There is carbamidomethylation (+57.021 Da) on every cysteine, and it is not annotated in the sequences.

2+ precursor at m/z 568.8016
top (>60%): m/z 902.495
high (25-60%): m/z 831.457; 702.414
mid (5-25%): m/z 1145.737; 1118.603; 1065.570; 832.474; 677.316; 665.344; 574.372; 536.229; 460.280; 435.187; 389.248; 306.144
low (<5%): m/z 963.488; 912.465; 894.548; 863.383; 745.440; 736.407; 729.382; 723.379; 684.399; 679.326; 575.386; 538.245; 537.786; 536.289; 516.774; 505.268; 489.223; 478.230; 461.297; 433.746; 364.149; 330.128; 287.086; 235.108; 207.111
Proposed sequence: AYAEELAK[hydroxyisobutyryl]R
Estimated probability: 90%
Modifications: hydroxyisobutyrylation on K8
Share of listed intensity explained: 62%
Bond coverage: 5 of 8
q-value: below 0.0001
Precursor neutral mass: 1135.589 Da
Order taken from the database: A1-Y2, E5-L6, K8-R9
Peak identities: 207.11 -> a2 | 235.11 -> b2 | 306.14 -> b3 | 330.13 -> AEE internal | 364.15 -> YAE internal | 389.25 -> y2 | 435.19 -> b4 | 677.32 -> b6 | 684.40 -> y5-H2O | 702.41 -> y5 | 831.46 -> y6 | 902.50 -> y7

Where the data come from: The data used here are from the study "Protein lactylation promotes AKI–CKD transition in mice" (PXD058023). The biological material was derived from Mus musculus. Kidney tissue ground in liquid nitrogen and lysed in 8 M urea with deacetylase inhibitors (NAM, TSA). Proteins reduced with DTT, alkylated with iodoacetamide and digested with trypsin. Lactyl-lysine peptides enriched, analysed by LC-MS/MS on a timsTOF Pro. Sample details: material: kidney. Digested with trypsin. The spectra were recorded on timsTOF Pro. Fragments with a clear isotope pattern were recalculated as singly charged ions.